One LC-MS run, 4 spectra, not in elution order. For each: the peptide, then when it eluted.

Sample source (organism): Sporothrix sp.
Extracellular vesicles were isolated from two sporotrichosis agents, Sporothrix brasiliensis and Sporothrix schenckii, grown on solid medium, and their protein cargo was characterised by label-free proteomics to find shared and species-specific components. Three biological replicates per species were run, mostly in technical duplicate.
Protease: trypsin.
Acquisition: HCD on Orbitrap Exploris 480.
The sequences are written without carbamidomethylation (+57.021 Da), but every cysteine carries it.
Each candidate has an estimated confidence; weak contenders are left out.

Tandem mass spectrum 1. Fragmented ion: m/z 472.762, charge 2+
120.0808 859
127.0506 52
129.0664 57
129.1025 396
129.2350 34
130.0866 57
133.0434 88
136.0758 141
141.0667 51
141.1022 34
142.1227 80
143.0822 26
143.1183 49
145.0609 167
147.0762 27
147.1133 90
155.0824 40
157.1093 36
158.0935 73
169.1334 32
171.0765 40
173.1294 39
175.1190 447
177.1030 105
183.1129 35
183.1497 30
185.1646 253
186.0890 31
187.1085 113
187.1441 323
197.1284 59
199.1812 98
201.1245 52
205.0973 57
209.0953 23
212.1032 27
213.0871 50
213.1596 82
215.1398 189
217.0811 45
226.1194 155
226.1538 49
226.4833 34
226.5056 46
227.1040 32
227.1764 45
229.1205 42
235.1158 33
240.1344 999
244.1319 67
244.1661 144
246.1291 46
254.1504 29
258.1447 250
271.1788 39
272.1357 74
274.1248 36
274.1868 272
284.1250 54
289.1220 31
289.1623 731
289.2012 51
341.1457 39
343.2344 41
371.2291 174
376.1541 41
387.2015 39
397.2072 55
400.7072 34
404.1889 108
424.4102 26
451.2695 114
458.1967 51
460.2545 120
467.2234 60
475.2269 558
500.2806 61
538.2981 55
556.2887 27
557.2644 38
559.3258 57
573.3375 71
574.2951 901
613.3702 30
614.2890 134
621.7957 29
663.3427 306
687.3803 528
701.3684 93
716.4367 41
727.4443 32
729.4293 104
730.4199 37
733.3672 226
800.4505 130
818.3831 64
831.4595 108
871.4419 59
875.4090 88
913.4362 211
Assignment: (+43.01)-TLLVADNR - high, 90%
Fragment assignments: b1 (145.06) | y1-H2O (157.11) | y1-NH3 (158.09) | y1 (175.12) | LV-CO internal (185.16) | LL-CO internal (199.18) | LV internal (213.16) | LL internal (227.18) | b2-H2O (240.13) | b2 (258.14) | y2-NH3 (272.14) | y2 (289.16) | a3 (343.23) | b3 (371.23) | y3 (404.19) | y4-NH3 (458.20) | y4 (475.23) | y5-H2O (556.29) | y5-NH3 (557.26) | y5 (574.30) | y6 (687.38)
Elution time: 51.7 minutes

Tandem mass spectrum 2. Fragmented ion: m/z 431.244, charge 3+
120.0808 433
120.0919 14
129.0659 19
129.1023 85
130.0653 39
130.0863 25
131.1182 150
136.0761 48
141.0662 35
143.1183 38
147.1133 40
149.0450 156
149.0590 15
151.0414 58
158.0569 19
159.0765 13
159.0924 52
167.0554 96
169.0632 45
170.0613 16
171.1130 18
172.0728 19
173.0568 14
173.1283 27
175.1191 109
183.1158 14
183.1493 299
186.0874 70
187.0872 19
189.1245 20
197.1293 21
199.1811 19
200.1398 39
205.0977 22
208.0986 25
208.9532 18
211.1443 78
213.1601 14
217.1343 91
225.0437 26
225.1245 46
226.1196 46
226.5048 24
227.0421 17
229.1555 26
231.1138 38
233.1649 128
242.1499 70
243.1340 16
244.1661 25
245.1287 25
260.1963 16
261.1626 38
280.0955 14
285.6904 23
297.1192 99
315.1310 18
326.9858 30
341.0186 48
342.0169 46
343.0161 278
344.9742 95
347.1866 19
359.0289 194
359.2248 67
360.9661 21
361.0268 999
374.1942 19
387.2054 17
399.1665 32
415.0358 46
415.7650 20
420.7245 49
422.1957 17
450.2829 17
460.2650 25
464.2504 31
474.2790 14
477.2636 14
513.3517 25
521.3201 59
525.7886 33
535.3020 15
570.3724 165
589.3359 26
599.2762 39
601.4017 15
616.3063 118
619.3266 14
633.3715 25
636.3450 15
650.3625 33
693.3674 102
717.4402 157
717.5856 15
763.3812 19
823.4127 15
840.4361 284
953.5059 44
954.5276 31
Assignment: LQPIFGDAFKR - very high, 99%
Fragment assignments: immonium F (120.08) | y1 (175.12) | y3-NH3 2+ (217.13) | b2-NH3 (225.12) | b2 (242.15) | y4 2+ (261.16) | y6 2+ (347.19) | y7 2+ (420.72) | y3 (450.28) | y8 2+ (477.26) | y4 (521.32) | y9 2+ (525.79) | y5-NH3 (619.33) | y5 (636.35) | y6 (693.37) | y7-NH3 (823.41) | y7 (840.44)
Elution time: 67.6 minutes

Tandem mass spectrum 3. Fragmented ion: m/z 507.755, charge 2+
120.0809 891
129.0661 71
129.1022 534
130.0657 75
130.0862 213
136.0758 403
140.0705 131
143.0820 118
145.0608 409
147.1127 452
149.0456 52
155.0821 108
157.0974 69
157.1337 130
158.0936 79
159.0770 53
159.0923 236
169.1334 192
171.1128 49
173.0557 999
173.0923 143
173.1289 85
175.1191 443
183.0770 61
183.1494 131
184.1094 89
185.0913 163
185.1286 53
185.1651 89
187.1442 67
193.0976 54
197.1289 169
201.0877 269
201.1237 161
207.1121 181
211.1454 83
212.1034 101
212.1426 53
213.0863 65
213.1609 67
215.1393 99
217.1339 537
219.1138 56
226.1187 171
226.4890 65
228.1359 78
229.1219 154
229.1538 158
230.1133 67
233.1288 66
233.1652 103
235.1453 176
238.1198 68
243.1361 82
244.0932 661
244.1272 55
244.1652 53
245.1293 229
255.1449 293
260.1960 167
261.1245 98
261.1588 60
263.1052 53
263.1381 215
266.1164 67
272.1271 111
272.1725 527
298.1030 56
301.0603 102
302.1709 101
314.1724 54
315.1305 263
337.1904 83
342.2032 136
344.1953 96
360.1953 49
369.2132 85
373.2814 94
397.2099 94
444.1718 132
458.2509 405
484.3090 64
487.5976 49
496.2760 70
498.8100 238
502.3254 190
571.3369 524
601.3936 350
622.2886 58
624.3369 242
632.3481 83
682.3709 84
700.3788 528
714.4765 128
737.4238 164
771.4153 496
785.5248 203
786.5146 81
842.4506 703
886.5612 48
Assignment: (+43.01)-EAAELWPR - high, 90%
Fragment assignments: a1 (145.06) | y1-NH3 (158.09) | immonium W (159.09) | b1 (173.06) | y1 (175.12) | b2 (244.09) | y2-NH3 (255.14) | y2 (272.17) | AEL internal (314.17) | b3 (315.13) | b4 (444.17) | y3 (458.25) | y4 (571.34) | y5-H2O (682.37) | y5 (700.38) | y6 (771.42) | y7 (842.45)
Elution time: 73.2 minutes

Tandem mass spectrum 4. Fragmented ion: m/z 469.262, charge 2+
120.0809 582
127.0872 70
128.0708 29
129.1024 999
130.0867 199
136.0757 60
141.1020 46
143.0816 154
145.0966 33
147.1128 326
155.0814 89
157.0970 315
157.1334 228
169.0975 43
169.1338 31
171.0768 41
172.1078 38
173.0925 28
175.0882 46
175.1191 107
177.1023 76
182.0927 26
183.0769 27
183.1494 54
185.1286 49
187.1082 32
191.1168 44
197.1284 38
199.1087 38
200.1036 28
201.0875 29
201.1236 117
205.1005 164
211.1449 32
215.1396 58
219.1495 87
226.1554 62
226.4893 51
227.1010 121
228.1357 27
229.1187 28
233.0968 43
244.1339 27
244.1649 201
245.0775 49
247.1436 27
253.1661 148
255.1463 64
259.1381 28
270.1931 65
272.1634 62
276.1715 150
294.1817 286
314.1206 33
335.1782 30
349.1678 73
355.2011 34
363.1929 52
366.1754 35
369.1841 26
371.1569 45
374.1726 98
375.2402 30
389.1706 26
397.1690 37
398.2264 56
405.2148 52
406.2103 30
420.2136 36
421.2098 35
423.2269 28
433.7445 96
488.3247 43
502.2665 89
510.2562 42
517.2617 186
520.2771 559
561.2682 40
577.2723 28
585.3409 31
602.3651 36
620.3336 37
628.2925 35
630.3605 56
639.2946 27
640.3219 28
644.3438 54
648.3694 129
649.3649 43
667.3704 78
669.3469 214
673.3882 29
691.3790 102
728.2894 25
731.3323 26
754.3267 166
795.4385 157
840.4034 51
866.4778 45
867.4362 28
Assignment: (+43.01)-VFKPEFK - high, 90%
Fragment assignments: immonium F (120.08) | y1-H2O (129.10) | y1-NH3 (130.09) | b1 (143.08) | y1 (147.11) | y2-H2O (276.17) | y2 (294.18) | PEF internal (374.17) | y6 2+ (398.23) | y3-H2O (405.21) | y3 (423.23) | y4-H2O (502.27) | y4 (520.28) | y5-H2O (630.36) | b5 (644.34) | y5 (648.37) | y6 (795.44)
Elution time: 34.1 minutes